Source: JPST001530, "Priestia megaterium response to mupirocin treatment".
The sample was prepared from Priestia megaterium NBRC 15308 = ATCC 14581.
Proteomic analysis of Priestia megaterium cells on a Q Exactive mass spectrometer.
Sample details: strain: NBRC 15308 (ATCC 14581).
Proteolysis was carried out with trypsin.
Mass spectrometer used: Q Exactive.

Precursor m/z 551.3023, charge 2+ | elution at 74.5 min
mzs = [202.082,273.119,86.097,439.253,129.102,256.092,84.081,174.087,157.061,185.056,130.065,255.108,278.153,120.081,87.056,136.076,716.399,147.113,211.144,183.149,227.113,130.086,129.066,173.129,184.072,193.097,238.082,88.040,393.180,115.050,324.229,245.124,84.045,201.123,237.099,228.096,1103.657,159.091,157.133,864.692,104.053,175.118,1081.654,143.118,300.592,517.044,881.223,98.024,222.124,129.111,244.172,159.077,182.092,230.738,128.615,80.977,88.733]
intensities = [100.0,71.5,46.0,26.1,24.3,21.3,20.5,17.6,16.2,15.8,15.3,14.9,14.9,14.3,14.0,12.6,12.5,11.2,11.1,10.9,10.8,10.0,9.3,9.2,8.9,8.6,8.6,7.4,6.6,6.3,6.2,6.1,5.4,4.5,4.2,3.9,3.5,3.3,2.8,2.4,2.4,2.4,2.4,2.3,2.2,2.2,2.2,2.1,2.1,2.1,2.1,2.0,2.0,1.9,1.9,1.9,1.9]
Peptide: NSAIPLLDMK
ID confidence: 0.99
Precursor error: +0.1 ppm
Share of listed intensity explained: 74%
Cleavages seen: 6 of 9
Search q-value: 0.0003
Taxon: Priestia megaterium
Order taken from the database: N1-S2, P5-L7
Matched peaks: 147.11 is y1 +K | 278.15 is y2 +M | 393.18 is y3 +D | 716.40 is y6 +PLL | 202.08 is b2 +NS | 273.12 is b3 +A | 129.10 is y1-H2O | 130.09 is y1-NH3 | 184.07 is b2-H2O | 185.06 is b2-NH3 | 255.11 is b3-H2O | 256.09 is b3-NH3 | 87.06 is a1 | 174.09 is a2 | 245.12 is a3 | 159.08 is int. SA | 183.15 is int. IP-CO | 211.14 is int. IP | 324.23 is int. IPL | 439.25 is int. PLLD | 84.08 is K-NH3 immonium | 86.10 is L/I immonium | 88.04 is D immonium | 104.05 is M immonium